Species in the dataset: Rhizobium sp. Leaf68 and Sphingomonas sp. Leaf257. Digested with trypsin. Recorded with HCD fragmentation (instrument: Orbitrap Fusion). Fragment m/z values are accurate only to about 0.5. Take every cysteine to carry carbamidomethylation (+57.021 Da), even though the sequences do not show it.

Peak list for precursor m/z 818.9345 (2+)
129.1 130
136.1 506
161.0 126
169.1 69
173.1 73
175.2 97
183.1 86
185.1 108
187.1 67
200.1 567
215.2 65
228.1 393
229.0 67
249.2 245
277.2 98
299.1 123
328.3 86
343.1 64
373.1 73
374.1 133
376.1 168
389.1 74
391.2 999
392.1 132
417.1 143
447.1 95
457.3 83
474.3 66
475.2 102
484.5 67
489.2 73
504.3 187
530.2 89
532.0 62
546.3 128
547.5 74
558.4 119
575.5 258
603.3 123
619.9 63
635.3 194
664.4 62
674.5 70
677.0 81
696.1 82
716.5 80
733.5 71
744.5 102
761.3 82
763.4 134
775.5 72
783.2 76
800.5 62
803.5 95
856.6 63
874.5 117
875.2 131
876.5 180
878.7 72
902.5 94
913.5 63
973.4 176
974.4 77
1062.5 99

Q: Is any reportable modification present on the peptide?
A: No modifications to list.

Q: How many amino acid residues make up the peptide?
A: The peptide is 15 residues long.

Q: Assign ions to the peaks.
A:
- y2, 161.0
- y6, 635.3
- y7, 763.4
- y8, 876.5
- y10, 1062.5
- b2, 228.1
- b3, 391.2
- b4, 504.3
- b5, 575.5
- b7, 761.3
- b8, 874.5
- b3-H2O, 373.1
- b3-NH3, 374.1
- b8-H2O, 856.6
- a2, 200.1
- a7, 733.5
- b5-NH3 or y11-H2O^2, 558.4
- Imm-Y, 136.1
- b3 13C, 392.1

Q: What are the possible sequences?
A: NLYLAGEIKPYDVAA
Probability: 99%
Close rivals: none

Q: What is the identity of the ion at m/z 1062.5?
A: That's y10 at m/z 1062.5, in other words the last 10 residues (GEIKPYDVAA), charge 1+.

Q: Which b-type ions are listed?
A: b2, b3, b4, b5, b7 and b8.

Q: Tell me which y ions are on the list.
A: y2, y6, y7, y8 and y10.

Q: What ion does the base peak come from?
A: m/z 391.2: b3, the first 3 residues (NLY), charge 1+.